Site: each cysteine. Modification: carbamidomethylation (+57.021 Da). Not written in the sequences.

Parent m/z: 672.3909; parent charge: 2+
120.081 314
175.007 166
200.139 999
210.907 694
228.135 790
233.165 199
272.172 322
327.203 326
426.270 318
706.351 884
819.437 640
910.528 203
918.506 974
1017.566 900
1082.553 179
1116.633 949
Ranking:
- NIVVVIPSFAER (confidence 0.90)
Monoisotopic mass: 1342.7609 Da; Share of listed intensity explained: 80%; Bond coverage: 5 of 11; Species: Brucella abortus; Measured neutral mass: 1342.767 Da
Explained peaks:
a2: 200.139
y8: 918.506
y10: 1116.633
y9: 1017.566
y6: 706.351
b2: 228.135
y7: 819.437
b3: 327.203
b4: 426.270
immonium F: 120.081

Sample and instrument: The sample material stems from Brucella abortus. Experimental condition: strain: 104-M; material: cells. Protein cleavage by trypsin. MS instrument: Q Exactive.